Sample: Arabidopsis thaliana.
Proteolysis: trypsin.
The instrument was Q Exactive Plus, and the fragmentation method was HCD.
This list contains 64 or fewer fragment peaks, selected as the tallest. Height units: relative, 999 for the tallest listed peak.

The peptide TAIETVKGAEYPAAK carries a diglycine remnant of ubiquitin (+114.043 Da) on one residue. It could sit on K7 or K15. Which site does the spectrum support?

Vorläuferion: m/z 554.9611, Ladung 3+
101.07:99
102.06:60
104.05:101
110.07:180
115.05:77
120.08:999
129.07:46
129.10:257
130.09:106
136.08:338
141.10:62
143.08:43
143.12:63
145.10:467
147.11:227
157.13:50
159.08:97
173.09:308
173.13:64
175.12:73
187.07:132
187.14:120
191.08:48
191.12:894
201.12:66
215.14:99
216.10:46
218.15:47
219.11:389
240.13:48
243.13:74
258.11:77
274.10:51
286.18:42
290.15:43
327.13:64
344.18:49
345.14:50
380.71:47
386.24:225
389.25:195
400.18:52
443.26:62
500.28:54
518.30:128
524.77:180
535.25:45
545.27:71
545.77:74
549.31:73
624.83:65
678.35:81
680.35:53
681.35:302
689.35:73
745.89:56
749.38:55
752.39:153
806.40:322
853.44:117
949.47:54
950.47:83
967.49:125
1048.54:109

Result: site K7, TAIETVK(gg)GAEYPAAK. The fragment evidence, y(1)+ at 147.11, y(4)+ at 386.24 and y(8)+ at 806.40, agrees with K7 but not with K15.

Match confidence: 0.99
Fragment ions:
102.06 imm. E
129.10 y(1)-H2O+
130.09 y(1)-NH3+
136.08 imm. Y
145.10 y(3)++
147.11 y(1)+
173.09 b(2)+
201.12 y(2)-NH3+
218.15 y(2)+
240.13 int PAA
258.11 int GAE
286.18 b(3)+
344.18 int IET
386.24 y(4)+
443.26 int TVK(gg)
524.77 y(9)++
549.31 y(5)+
624.83 y(11)++
678.35 y(6)+
680.35 y(12)-H2O++
689.35 y(12)++
745.89 y(13)++
749.38 y(7)+
806.40 y(8)+
1048.54 y(9)+